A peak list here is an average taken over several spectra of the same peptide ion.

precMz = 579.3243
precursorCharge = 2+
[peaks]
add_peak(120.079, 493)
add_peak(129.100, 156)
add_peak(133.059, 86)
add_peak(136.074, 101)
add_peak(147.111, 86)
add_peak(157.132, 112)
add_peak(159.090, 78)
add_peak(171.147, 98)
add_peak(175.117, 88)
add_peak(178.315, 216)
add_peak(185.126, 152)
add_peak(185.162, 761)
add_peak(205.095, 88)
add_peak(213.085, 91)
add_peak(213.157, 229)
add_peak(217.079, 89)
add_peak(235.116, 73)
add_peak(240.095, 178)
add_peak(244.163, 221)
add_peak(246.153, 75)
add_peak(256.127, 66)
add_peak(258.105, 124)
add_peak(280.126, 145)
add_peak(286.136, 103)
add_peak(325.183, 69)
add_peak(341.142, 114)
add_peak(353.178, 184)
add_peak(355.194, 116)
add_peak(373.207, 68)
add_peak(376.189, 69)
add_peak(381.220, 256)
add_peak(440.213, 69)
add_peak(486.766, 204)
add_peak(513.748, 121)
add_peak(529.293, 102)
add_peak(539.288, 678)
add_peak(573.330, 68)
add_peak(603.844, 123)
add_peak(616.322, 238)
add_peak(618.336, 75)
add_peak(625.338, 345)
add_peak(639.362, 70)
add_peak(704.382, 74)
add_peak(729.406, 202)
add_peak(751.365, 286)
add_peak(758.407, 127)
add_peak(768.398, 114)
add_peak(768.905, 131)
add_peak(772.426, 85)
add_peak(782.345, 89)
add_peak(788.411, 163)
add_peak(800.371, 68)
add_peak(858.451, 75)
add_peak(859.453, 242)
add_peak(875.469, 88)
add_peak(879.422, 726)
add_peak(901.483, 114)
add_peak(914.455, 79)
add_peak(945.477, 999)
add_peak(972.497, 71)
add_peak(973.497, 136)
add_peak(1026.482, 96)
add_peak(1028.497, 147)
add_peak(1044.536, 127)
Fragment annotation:
129.100  y1-H2O+
147.111  y1+
185.162  a2+
213.157  b2+
244.163  y2+
286.136  int(GVE)
355.194  y3-H2O+
373.207  y3+
529.293  y5+
616.322  y6+
729.406  y7+
858.451  y8+
945.477  y9+
1044.536  y10+
Candidate: LVSELSGVEPK, very high
Theoretical neutral mass: 1156.6340 Da
Bonds covered: 9 of 10

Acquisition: The sample is from Escherichia coli. Fragment ions were generated by HCD.